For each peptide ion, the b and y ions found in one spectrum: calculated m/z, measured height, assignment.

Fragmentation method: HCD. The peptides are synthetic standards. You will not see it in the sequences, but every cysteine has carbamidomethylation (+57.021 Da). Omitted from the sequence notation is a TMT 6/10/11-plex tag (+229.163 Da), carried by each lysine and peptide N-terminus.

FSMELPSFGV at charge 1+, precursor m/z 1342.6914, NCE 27
377.239:50[b1] 464.271:40[b2] 506.261:100[y5] 595.311:70[b3] 619.345:40[y6]
724.354:500[b4] 837.438:999[b5] 934.491:40[b6] 1021.523:80[b7] 1168.591:120[b8]
1225.612:50[b9]

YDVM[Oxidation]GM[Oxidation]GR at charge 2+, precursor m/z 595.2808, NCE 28
175.119:90[y1] 232.140:60[y2] 393.234:170[b1] 436.197:30[y4] 508.260:999[b2]
607.329:110[b3] 682.301:470[y6] 754.364:120[b4] 797.328:90[y7] 811.386:50[b5]
1015.443:50[b7]

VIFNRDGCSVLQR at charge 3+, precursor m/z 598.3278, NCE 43
175.119:999[y1] 303.178:100[y2] 329.239:659[b1] 416.262:180[y3] 442.323:529[b2]
487.785:70[b6^2] 515.330:100[y4] 516.295:80[b7^2] 589.391:140[b3] 596.311:60[b8^2]
602.362:140[y5] 639.827:110[b9^2] 689.361:30[b10^2] 703.434:100[b4] 762.393:60[y6]
819.414:270[y7] 934.441:110[y8]

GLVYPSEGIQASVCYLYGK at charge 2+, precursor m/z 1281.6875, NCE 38
287.192:290[b1] 376.276:220[y1] 400.276:819[b2] 433.297:380[y2] 499.344:999[b3]
596.361:300[y3] 662.407:539[b4] 709.445:150[y4] 759.460:20[b5] 846.492:50[b6]
872.508:80[y5] 975.535:40[b7] 1032.539:190[y6] 1131.607:30[y7] 1145.640:30[b9]
1218.639:60[y8] 1273.699:30[b10] 1289.676:30[y9] 1417.735:30[y10]

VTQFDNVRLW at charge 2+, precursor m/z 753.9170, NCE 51
205.097:270[y1] 318.181:100[y2] 329.239:999[b1] 430.286:699[b2] 474.282:90[y3]
558.345:899[b3] 687.394:260[y5] 705.413:150[b4] 802.421:60[y6] 820.440:729[b5]
934.483:210[b6]

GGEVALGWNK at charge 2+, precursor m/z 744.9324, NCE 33
376.276:500[y1] 473.256:833[b3] 490.319:500[y2] 572.324:666[b4] 643.361:999[b5]
676.398:333[y3] 733.419:999[y4] 756.445:833[b6] 813.467:500[b7] 846.503:500[y5]
917.541:500[y6] 1016.609:166[y7]

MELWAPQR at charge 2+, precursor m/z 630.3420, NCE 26
175.119:500[y1] 361.211:210[b1] 400.230:180[y3] 471.267:160[y4] 490.253:410[b2]
603.337:310[b3] 657.347:210[y5] 770.431:360[y6] 789.417:350[b4] 860.454:999[b5]
899.473:310[y7] 1085.565:290[b7]

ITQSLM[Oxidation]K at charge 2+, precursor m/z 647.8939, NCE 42
343.254:999[b1] 376.276:709[y1] 444.302:460[b2] 523.311:50[y2] 572.361:430[b3]
723.427:20[y4] 772.477:230[b5] 919.512:20[b6] 952.534:20[y6]

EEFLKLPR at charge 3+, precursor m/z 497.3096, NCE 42
175.119:370[y1] 272.172:320[y2] 359.213:260[b1] 371.760:40[y4^2] 385.256:140[y3]
428.303:50[y5^2] 488.255:500[b2] 501.837:170[y6^2] 553.337:999[b5^2] 566.358:190[y7^2]
609.879:180[b6^2] 635.324:490[b3] 742.514:40[y4] 748.408:190[b4] 855.598:30[y5]
1002.666:20[y6] 1131.709:20[y7]

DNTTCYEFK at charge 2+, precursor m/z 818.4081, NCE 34
345.197:689[b1] 376.276:999[y1] 459.240:370[b2] 523.344:979[y2] 560.288:350[b3]
652.387:480[y3] 661.335:410[b4] 815.450:509[y4] 821.366:460[b5] 975.481:330[y5]
984.429:240[b6] 1076.528:280[y6] 1113.472:809[b7] 1177.576:190[y7] 1260.540:290[b8]
1291.619:380[y8]

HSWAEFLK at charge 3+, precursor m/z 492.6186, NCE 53
184.118:200[b1^2] 227.634:70[b2^2] 320.674:100[b3^2] 367.229:999[b1] 376.276:969[y1]
454.261:699[b2] 489.360:360[y2] 636.428:70[y3] 640.340:100[b3] 711.378:50[b4]
765.471:10[y4] 840.420:20[b5]

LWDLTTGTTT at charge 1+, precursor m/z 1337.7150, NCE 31
343.254:260[b1] 529.334:160[b2] 581.278:20[y6] 644.361:999[b3] 757.445:410[b4]
858.492:380[b5] 959.540:180[b6] 995.468:20[y9] 1016.561:170[b7] 1117.609:180[b8]
1218.657:100[b9]